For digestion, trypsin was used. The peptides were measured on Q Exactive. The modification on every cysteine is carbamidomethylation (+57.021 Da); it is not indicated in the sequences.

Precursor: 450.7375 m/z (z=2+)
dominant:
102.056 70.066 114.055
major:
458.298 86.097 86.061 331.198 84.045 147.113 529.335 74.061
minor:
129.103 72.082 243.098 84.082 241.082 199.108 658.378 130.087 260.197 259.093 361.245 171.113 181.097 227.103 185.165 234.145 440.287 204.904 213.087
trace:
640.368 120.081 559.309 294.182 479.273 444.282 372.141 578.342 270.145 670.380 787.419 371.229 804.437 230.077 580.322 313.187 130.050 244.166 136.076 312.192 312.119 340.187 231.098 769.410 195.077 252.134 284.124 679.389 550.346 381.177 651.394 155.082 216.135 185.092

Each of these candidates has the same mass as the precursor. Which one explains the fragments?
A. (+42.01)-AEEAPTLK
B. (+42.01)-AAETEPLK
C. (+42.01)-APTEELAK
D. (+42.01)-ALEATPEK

Option A: (+42.01)-AEEAPTLK.

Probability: 99%
Assignments: 147.113 [y1]; 260.197 [y2]; 361.245 [y3]; 458.298 [y4]; 529.335 [y5]; 658.378 [y6]; 787.419 [y7]; 114.055 [b1]; 243.098 [b2]; 372.141 [b3]; 129.103 [y1-H2O]; 130.087 [y1-NH3]; 440.287 [y4-H2O]; 640.368 [y6-H2O]; 769.410 [y7-H2O]; 86.061 [a1]; 171.113 [internal PT-CO]; 181.097 [internal PT-H2O]; 199.108 [internal PT]; 231.098 [internal EE-CO]; 241.082 [internal EE-H2O]; 252.134 [internal APT-H2O]; 259.093 [internal EE]; 270.145 [internal APT]; 294.182 [internal PTL-H2O]; 312.192 [internal PTL]; 70.066 [Imm-P]; 74.061 [Imm-T]; 84.045 [Imm-E-H2O]; 84.082 [Imm-K-NH3]; 86.097 [Imm-L/I]; 102.056 [Imm-E]